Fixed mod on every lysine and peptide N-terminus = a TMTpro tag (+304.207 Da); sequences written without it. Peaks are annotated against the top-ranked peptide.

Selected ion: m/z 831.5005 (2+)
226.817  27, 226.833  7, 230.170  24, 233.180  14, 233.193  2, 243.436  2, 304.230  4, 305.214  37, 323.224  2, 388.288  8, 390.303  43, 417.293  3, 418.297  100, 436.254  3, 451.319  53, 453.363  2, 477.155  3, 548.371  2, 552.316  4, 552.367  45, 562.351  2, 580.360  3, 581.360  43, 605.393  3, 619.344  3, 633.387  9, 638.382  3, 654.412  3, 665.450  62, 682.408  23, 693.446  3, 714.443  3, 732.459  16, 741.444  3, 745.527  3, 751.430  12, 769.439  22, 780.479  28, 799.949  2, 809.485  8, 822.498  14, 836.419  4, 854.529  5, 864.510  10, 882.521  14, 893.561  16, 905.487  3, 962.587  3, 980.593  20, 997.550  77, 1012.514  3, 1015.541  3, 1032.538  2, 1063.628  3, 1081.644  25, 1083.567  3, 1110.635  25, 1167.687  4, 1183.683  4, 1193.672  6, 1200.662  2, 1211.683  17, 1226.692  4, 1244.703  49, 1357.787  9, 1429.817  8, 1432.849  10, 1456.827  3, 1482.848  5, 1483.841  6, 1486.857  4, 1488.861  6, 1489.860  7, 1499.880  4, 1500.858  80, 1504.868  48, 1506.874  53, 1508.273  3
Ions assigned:
418.297 b1
997.550 b6
665.450 y3
451.319 y1
1244.703 y8
552.367 y2
581.360 b2
390.303 a1
305.214 cleaved tag
780.479 y4
1081.644 y7
1110.635 b7
682.408 b3
769.439 b4
980.593 y6
1211.683 b8
893.561 y5
882.521 b5
822.498 prec-H2O^2+
751.430 b4-H2O
864.510 b5-H2O
1193.672 b8-H2O
854.529 a5
1226.692 y8-H2O
1183.683 a8
654.412 a3
741.444 a4
962.587 y6-H2O
1063.628 y7-H2O
Peptide call: IYTSLDLTK
Estimated confidence: 99%
PTMs: only the fixed ones
Formula: C64[13C]14H130N12[15N]4O22
Theoretical neutral mass: 1660.9897 Da
Mass error: -1.9 ppm
Cleavages seen: 8 of 8
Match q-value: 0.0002
Source protein: Penicillin-binding protein 1A (mrcA, Q6MRC8)
Observed mass: 1660.986 Da

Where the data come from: This sample is of Bdellovibrio bacteriovorus HD100 origin. The sample: strain: HD100 and K-12 MG1655; material: cell pellet; genotype: wild type; medium: Ca/HEPES buffer. The protease used was trypsin. Source instrument: Orbitrap Fusion Lumos.